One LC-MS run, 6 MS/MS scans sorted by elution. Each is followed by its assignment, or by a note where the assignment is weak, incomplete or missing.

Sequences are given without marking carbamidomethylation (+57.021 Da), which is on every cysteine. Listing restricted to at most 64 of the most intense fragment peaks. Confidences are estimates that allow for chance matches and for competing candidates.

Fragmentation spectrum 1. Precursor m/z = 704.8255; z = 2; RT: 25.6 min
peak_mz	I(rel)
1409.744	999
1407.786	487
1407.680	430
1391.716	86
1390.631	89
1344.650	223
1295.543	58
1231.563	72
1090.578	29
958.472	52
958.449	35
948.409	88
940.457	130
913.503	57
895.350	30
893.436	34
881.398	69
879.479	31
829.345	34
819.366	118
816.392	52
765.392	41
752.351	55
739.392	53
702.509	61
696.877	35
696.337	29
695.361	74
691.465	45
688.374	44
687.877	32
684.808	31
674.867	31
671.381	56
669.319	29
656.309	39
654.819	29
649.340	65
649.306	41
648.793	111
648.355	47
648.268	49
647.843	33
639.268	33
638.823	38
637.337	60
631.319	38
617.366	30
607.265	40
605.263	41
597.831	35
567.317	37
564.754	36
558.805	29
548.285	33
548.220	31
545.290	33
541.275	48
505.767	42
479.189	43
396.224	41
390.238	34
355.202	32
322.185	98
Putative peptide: ISLM[Oxidation]EYDQEHK
Conf.: highly likely
Other candidates: none close
Formula: C60H93N15O22S
Taxon: Chryseobacterium nematophagum
Precursor neutral mass: 1407.636 Da
Residues the ladder does not order: S2-L3, Q8-K11
Peak labels:
ion	m/z
y4	541.275
y5	656.309
y6	819.366
y7	948.409
y8++	548.220
y10	1295.543
y5-NH3	639.268
y10-CH4SO	1231.563

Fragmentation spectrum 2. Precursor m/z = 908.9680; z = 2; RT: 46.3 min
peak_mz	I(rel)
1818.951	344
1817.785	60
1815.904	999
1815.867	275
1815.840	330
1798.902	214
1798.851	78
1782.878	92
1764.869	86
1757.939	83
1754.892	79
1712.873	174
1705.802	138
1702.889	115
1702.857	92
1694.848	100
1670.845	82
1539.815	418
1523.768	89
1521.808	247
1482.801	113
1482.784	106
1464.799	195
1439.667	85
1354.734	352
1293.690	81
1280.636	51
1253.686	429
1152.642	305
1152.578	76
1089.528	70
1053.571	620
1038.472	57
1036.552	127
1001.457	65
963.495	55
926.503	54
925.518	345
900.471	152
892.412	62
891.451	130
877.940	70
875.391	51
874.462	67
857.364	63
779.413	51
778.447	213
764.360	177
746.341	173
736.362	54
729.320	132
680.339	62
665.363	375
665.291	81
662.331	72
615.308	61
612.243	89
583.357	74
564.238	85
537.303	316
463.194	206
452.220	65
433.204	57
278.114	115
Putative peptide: NYGQTTVQFIQYINK
Conf.: almost certain
Other candidates: none close
Formula: C83H125N21O25
Taxon: Chryseobacterium nematophagum
Precursor neutral mass: 1815.921 Da
Residues the ladder does not order: Y12-N14
Peak labels:
ion	m/z
y4	537.303
y5	665.363
y6	778.447
y7	925.518
y8	1053.571
y9	1152.642
y10	1253.686
y11	1354.734
y12	1482.801
y13	1539.815
y14	1702.889
b2	278.114
b4	463.194
b5	564.238
b6	665.291
b7	764.360
b8	892.412
b10	1152.578
b11	1280.636
b14	1670.845
y8-NH3	1036.552
y12-H2O	1464.799
y13-H2O	1521.808
b7-H2O	746.341
b8-NH3	875.391
a7	736.362

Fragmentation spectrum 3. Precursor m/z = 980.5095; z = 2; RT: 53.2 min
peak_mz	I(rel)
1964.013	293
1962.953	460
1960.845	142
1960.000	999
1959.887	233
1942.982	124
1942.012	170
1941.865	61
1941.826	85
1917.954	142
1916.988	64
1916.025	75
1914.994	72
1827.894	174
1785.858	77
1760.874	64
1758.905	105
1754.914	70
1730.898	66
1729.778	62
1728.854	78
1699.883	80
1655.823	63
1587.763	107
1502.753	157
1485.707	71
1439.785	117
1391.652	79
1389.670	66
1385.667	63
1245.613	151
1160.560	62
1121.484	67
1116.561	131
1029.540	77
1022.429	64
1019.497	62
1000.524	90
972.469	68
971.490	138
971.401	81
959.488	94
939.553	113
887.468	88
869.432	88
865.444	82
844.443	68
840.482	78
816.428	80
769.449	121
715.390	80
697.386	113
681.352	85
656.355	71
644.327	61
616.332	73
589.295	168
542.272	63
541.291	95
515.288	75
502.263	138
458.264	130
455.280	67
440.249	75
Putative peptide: TVTGVTGVESAAAAHSFLEL
Conf.: highly likely
Other candidates: none close
Formula: C86H138N22O30
Precursor neutral mass: 1959.004 Da
Residues the ladder does not order: T1-V5, T6-G7, A14-L18, E19-L20
Peak labels:
ion	m/z
y7	816.428
y8	887.468
y10	1029.540
y12	1245.613
y15	1502.753
b5	458.264
b7	616.332
b9	844.443
b18	1699.883
b5-H2O	440.249
b8-H2O	697.386
p	1960.000

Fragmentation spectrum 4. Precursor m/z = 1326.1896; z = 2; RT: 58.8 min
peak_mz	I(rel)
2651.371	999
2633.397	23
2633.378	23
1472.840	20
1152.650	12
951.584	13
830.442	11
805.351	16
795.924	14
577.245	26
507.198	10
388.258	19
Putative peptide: MMSQVLDGAVFPGIQGGPLEHVIAGK
Conf.: about even
Other candidates: none close
Precursor neutral mass: 2650.365 Da
Peak labels:
ion	m/z
y4	388.258
y15	1472.840
b5	577.245
b7	805.351
p	2651.371

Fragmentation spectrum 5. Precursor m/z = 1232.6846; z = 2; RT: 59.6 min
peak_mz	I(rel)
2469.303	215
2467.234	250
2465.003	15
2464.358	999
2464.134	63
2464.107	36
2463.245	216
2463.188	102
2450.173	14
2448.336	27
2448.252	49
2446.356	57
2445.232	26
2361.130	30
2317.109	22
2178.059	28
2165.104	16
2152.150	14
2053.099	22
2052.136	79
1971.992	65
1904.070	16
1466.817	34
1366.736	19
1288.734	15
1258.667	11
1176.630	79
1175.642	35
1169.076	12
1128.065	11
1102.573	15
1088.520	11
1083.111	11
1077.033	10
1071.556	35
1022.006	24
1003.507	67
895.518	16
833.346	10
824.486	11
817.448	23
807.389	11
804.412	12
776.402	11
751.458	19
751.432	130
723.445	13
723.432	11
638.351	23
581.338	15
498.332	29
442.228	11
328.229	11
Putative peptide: IGELPAGIPNNLVPYVTQTAAGIR
Conf.: highly likely
Other candidates: none close
Formula: C111H182N30O33
Taxon: Chryseobacterium nematophagum
Precursor neutral mass: 2463.355 Da
Residues the ladder does not order: I1-E3, P5-A6, P9-V13, P14-V16, T17-R24
Peak labels:
ion	m/z
y8	817.448
y11	1176.630
y20	2052.136
y21++	1083.111
b6	581.338
b7	638.351
b8	751.432
b13	1288.734
y12-NH3	1258.667
a8	723.445
p	2464.358

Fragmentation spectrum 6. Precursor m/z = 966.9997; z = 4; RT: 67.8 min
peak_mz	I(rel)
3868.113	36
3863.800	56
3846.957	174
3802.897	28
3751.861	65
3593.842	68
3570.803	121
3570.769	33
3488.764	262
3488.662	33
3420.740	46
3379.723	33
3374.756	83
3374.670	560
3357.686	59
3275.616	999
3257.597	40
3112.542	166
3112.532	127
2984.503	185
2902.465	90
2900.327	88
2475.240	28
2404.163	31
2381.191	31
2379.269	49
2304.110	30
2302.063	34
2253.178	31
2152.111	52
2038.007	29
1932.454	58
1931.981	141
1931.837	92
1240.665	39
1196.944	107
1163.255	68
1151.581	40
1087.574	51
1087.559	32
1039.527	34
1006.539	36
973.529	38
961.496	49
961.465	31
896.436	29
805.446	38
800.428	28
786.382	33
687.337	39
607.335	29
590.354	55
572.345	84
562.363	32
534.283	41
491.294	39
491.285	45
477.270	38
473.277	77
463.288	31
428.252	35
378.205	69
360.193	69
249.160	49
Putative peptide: LYTLVYESEESATKVEQALNFAYKNPAASITASQK
Conf.: highly likely
Other candidates: none close
Formula: C173H270N42O58
Precursor neutral mass: 3863.970 Da
Residues the ladder does not order: E7-A12, K14-V15, E16-K24, P26-A27, A28-I30, T31-K35
Peak labels:
ion	m/z
y5	534.283
y8	805.446
y10	973.529
y11	1087.574
y20	2152.111
y22	2379.269
y23++	1240.665
y29	3112.542
y30	3275.616
y31	3374.670
y32+++	1163.255
y33+++	1196.944
y34	3751.861
b3	378.205
b4	491.285
b5	590.354
y30-H2O	3257.597
y31-NH3	3357.686
y33-H2O	3570.803
b3-H2O	360.193
b4-H2O	473.277
b5-H2O	572.345
a2	249.160
a4	463.288
a5	562.363
int YTLV	477.270

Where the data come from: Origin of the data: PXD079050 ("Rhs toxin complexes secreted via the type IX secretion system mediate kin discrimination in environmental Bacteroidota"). The specimen is from Chryseobacterium nematophagum. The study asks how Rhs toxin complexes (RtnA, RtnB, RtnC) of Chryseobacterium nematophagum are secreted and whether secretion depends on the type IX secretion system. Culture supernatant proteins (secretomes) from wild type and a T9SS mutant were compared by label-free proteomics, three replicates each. Experimental condition: material: culture supernatant (secreted proteins); time: overnight culture; extract: TCA precipitation. Protein cleavage by trypsin. Measurements were performed with timsTOF HT as the instrument.